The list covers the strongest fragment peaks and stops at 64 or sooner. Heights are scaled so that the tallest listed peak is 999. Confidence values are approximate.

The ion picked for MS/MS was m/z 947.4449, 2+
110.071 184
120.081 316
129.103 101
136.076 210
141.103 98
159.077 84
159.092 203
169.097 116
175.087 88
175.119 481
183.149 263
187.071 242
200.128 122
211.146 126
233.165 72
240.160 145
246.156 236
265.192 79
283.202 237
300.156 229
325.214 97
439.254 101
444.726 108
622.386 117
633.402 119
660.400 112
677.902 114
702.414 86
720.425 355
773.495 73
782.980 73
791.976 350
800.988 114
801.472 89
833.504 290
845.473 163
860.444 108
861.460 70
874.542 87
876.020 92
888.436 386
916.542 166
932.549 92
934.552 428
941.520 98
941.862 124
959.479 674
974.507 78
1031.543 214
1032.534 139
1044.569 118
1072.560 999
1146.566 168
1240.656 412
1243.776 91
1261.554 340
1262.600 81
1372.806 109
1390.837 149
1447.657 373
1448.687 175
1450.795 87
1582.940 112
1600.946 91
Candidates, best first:
1) GELFWDDGESLEVLER	0.99
Mods: none; Theoretical neutral mass: 1892.8792 Da; Share of listed intensity explained: 21%; Backbone bonds with an ion: 8 of 15; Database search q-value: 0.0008; From protein: Lysosomal alpha-glucosidase (GAA, P10253); Residues: 855-870; Organism: Homo sapiens; Precursor neutral mass: 1892.875 Da; Residues whose order the peaks leave open: G1-E2, W5-D6, S10-E15
Identified fragments:
110.071 184 ?
120.081 316 F immonium
129.103 101 ?
136.076 210 ?
141.103 98 ?
159.077 84 a2
159.092 203 W immonium
169.097 116 ?
175.087 88 ?
175.119 481 y1
183.149 263 ?
187.071 242 b2
200.128 122 ?
211.146 126 ?
233.165 72 ?
240.160 145 ?
246.156 236 ?
265.192 79 ?
283.202 237 ?
300.156 229 b3
325.214 97 ?
439.254 101 ?
444.726 108 ?
622.386 117 ?
633.402 119 ?
660.400 112 ?
677.902 114 ?
702.414 86 ?
720.425 355 ?
773.495 73 ?
782.980 73 ?
791.976 350 ?
800.988 114 ?
801.472 89 ?
833.504 290 ?
845.473 163 y7
860.444 108 ?
861.460 70 ?
874.542 87 ?
876.020 92 ?
888.436 386 ?
916.542 166 ?
932.549 92 ?
934.552 428 ?
941.520 98 ?
941.862 124 ?
959.479 674 ?
974.507 78 y8
1031.543 214 y9
1032.534 139 ?
1044.569 118 ?
1072.560 999 ?
1146.566 168 y10
1240.656 412 ?
1243.776 91 ?
1261.554 340 ?
1262.600 81 ?
1372.806 109 ?
1390.837 149 ?
1447.657 373 y12
1448.687 175 ?
1450.795 87 ?
1582.940 112 ?
1600.946 91 ?

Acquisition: Biological source: Homo sapiens. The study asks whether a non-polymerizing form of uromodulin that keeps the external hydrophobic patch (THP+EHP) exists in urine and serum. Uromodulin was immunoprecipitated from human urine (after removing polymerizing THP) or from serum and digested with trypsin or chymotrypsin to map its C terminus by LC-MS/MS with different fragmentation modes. The sample: material: urine; method: Orbitrap Exploris 480, FAIMS 3 compensation voltages, 180 min gradient. The digesting enzyme was trypsin. Ion dissociation was performed by HCD.